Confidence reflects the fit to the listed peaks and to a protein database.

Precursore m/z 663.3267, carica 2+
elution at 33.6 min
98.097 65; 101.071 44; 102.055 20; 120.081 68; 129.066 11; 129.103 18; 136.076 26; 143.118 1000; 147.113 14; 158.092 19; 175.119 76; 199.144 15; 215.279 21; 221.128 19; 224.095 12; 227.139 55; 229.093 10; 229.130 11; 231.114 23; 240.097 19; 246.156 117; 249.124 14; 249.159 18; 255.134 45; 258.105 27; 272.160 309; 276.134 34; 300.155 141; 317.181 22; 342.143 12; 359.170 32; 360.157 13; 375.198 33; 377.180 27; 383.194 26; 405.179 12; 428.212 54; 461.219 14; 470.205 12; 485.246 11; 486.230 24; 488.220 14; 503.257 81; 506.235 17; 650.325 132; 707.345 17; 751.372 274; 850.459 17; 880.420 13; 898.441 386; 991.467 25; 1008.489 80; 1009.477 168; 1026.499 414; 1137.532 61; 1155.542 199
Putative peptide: [+57.0215]-LEQFTFQEAR
Certainty: 80%
Competing matches: something else (prob. 20%)
Identified fragments:
175.119 y(1)
246.156 y(2)
375.198 y(3)
503.257 y(4)
650.325 y(5)
751.372 y(6)
898.441 y(7)
1026.499 y(8)
1155.542 y(9)
300.155 b(2)
428.212 b(3)
158.092 y(1)-17
229.130 y(2)-17
485.246 y(4)-18
486.230 y(4)-17
1008.489 y(8)-18
1009.477 y(8)-17
1137.532 y(9)-18
143.118 a(1)
272.160 a(2)
221.128 internal FT-28
231.114 internal FT-18
249.124 internal FT
276.134 internal QF
359.170 internal QFT-18
377.180 internal QFT
405.179 internal EQF
101.071 Q immonium
102.055 E immonium
120.081 F immonium

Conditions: In terms of species, the sample is from Mus musculus. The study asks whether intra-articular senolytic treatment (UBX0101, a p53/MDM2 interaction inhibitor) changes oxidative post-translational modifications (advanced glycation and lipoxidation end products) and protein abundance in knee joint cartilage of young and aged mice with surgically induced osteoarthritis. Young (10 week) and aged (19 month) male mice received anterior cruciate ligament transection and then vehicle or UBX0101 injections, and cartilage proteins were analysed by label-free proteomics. Conditions of this sample: strain: C57BL/6; material: knee joint cartilage; health: osteoarthritis (anterior cruciate ligament transection). The sample was digested using trypsin. Acquisition was done on Q Exactive HF.